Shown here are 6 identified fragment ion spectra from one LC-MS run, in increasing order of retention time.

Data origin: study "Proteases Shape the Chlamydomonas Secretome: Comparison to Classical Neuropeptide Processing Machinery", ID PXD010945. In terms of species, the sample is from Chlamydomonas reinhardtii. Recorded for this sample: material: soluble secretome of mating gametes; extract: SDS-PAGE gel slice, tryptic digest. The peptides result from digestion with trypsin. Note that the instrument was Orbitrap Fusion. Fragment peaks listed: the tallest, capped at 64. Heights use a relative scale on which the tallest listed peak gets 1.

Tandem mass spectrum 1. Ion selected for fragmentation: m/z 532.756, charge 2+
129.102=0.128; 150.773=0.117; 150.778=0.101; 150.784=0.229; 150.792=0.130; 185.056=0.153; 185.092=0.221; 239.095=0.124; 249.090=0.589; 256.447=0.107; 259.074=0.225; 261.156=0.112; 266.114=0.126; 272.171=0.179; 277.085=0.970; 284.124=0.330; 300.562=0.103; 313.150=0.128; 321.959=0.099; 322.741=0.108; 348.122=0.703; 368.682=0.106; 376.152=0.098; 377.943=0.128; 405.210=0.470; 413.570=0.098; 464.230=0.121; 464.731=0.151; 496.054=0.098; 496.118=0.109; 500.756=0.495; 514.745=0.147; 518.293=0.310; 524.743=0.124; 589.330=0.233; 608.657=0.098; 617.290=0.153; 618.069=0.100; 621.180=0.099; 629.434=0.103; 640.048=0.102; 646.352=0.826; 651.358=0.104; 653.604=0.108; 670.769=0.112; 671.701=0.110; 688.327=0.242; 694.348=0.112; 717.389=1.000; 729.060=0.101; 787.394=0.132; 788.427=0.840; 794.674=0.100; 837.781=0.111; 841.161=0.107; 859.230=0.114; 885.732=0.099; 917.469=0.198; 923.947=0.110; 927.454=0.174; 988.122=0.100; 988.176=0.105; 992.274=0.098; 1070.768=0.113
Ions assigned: 261.156 = y2; 405.210 = y4; 518.293 = y5; 589.330 = y6; 646.352 = y7; 717.389 = y8; 788.427 = y9; 917.469 = y10; 277.085 = b2; 348.122 = b3; 129.102 = y1-H2O; 259.074 = b2-H2O; 284.124 = b3-CH4SO; 249.090 = a2; 500.756 = p-CH4SO^2+
Likeliest peptide: M[Oxidation]EAAGALGSNK [0.99]
Calculated mass: 1063.4968 Da
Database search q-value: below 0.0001

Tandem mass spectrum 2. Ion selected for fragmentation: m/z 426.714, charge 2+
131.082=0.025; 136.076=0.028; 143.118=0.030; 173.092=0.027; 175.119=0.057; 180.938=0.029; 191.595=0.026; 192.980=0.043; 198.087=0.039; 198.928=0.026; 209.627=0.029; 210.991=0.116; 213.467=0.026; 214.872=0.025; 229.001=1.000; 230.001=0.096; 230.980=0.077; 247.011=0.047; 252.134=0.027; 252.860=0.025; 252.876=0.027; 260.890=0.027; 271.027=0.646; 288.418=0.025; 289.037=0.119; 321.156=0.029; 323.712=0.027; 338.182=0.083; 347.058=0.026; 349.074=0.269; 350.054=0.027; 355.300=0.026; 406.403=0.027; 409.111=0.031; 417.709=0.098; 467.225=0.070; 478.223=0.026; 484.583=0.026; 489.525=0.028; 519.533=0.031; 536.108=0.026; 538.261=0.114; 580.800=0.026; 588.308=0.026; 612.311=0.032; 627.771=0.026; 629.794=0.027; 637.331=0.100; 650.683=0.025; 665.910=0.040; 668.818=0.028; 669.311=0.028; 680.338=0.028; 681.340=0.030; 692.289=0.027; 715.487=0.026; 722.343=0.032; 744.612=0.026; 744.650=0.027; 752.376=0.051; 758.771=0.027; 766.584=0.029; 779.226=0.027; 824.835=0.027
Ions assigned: 175.119 = y1; 338.182 = y2; 467.225 = y3; 538.261 = y4; 637.331 = y5; 321.156 = y2-NH3; 198.087 = b2-H2O; 417.709 = p-H2O^2+; 136.076 = imm. Y
Likeliest peptide: QSVAEYR [0.90]
Calculated mass: 851.4137 Da
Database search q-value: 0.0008

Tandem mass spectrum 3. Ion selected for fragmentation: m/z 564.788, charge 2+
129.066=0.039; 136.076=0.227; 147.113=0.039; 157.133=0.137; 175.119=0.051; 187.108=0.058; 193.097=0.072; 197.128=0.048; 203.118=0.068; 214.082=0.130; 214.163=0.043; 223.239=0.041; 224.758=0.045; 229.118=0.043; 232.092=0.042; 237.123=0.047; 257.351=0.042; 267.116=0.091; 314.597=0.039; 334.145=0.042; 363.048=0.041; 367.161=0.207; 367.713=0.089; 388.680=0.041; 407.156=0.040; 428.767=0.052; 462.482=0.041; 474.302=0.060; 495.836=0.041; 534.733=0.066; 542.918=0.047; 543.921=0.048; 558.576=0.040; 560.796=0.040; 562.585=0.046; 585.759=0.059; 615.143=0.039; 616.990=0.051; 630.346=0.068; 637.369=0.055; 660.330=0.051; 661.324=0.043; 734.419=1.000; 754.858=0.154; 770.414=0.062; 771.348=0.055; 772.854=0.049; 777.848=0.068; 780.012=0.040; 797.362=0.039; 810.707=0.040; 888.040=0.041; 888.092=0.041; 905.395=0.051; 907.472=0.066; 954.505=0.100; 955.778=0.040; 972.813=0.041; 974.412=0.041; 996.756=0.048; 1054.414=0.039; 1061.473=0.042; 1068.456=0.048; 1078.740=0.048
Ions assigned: 175.119 = y1; 474.302 = y4; 637.369 = y5; 734.419 = y6; 367.713 = y6^2+; 954.505 = y8; 232.092 = b3; 214.082 = b3-H2O; 136.076 = imm. Y
Likeliest peptide: SSGYPYTVVR [0.99]
Calculated mass: 1127.5611 Da
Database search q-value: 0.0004

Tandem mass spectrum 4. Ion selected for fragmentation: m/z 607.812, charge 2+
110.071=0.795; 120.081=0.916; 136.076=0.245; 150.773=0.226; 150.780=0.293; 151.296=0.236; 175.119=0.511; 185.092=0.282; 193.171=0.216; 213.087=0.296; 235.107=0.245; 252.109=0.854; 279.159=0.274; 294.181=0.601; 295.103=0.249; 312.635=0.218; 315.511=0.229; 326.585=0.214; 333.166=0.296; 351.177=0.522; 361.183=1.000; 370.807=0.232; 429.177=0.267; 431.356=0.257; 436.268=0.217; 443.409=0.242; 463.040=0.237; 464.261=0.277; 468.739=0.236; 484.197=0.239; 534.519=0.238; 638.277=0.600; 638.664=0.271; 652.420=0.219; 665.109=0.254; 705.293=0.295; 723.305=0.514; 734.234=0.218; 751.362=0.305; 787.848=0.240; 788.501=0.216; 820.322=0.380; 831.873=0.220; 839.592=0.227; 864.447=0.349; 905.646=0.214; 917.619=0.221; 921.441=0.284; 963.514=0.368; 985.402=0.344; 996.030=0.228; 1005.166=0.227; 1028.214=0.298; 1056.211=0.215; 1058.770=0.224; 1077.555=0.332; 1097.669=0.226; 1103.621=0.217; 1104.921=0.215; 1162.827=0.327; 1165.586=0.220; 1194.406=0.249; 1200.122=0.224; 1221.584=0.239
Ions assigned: 294.181 = y2; 638.277 = y6; 751.362 = y7; 864.447 = y8; 963.514 = y9; 1077.555 = y10; 252.109 = b2; 351.177 = b3; 464.261 = b4; 921.441 = b9; 333.166 = b3-H2O; 436.268 = a4; 110.071 = imm. H; 120.081 = imm. F
Likeliest peptide: HNVLIGGDDFK [0.99]
Calculated mass: 1213.6091 Da
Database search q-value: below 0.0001

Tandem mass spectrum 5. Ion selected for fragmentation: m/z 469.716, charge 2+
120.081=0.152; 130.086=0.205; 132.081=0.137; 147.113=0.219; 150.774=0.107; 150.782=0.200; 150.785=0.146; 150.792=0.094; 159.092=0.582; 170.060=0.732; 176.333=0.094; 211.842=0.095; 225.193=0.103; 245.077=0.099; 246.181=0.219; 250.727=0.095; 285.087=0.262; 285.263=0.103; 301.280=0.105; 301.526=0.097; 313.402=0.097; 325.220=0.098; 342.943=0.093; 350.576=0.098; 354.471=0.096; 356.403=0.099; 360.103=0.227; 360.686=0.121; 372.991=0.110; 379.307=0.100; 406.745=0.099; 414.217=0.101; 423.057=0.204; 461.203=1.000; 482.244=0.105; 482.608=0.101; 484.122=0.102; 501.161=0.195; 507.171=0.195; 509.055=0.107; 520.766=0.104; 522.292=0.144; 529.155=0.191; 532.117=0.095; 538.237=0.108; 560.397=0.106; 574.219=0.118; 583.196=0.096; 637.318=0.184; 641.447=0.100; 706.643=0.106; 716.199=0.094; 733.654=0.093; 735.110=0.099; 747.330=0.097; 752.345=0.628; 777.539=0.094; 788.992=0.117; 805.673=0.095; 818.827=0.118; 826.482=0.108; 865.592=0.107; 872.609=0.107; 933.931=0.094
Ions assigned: 147.113 = y1; 246.181 = y2; 522.292 = y4; 637.318 = y5; 752.345 = y6; 130.086 = y1-NH3; 461.203 = p-NH3^2+; 360.103 = internal-DDE; 507.171 = internal-DDEF; 120.081 = imm. F; 159.092 = imm. W
Likeliest peptide: WDDEFVK [0.99]
Calculated mass: 937.4181 Da
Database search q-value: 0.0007

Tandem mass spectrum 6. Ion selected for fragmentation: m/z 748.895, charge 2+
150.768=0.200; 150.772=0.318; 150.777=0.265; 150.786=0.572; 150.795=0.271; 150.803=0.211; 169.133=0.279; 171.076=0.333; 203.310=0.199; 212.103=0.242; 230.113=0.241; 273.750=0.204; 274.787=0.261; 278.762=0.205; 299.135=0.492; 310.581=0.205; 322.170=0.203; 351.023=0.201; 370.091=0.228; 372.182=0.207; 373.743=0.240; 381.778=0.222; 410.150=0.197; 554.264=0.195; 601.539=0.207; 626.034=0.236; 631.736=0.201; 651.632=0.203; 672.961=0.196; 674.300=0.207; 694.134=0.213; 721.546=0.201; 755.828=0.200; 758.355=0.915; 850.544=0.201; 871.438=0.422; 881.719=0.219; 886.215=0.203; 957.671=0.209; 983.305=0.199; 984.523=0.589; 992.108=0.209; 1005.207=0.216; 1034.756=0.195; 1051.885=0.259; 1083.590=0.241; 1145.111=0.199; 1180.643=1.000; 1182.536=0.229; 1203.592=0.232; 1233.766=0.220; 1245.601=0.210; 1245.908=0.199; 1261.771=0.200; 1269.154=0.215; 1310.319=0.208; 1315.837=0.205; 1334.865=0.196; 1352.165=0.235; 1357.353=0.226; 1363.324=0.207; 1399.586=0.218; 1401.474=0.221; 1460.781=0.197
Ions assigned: 554.264 = y4; 758.355 = y6; 871.438 = y7; 984.523 = y8; 1083.590 = y9; 1180.643 = y10; 230.113 = b3; 212.103 = b3-H2O; 299.135 = b4-H2O
Likeliest peptide: GATSPVLLGFFMEK [0.99]
Calculated mass: 1495.7745 Da
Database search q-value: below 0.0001